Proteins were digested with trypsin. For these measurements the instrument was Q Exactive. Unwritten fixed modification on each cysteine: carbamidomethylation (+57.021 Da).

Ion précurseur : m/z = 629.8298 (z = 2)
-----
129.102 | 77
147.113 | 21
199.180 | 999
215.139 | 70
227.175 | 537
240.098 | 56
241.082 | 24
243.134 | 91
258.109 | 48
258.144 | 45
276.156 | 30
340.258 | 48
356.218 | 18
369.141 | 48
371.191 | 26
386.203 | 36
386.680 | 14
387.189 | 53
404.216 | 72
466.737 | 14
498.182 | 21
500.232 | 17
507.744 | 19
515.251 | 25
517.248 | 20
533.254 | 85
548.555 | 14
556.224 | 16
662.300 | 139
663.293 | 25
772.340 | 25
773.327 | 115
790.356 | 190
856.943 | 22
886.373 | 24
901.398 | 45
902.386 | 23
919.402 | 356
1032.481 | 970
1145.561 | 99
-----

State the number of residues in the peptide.
10 residues in total.

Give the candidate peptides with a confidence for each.
#1 IILEQEEQEK (99%)

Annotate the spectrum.
m/z 129.102: y(1)-H2O
m/z 147.113: y(1)
m/z 199.180: a(2)
m/z 215.139: internal LE-CO
m/z 227.175: b(2)
m/z 240.098: internal EQ-H2O
m/z 243.134: internal LE
m/z 258.109: internal EQ
m/z 258.144: y(2)-H2O
m/z 276.156: y(2)
m/z 340.258: b(3)
m/z 356.218: internal ILE
m/z 371.191: internal LEQ
m/z 386.203: y(3)-H2O
m/z 386.680: y(6)-H2O^2
m/z 387.189: y(3)-NH3
m/z 404.216: y(3)
m/z 500.232: internal LEQE
m/z 507.744: y(8)-H2O^2
m/z 515.251: y(4)-H2O
m/z 533.254: y(4)
m/z 662.300: y(5)
m/z 772.340: y(6)-H2O
m/z 773.327: y(6)-NH3
m/z 790.356: y(6)
m/z 901.398: y(7)-H2O
m/z 902.386: y(7)-NH3
m/z 919.402: y(7)
m/z 1032.481: y(8)
m/z 1145.561: y(9)

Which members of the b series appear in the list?
b2 and b3.

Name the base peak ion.
m/z 199.180 corresponds to a(2), i.e. the first 2 residues (II), charge 1+, minus CO.

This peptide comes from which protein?
N-acetyltransferase, GNAT family, putative (PF3D7_1437000, Q8IL96), residues 160 to 169.

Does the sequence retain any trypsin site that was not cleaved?
It has none.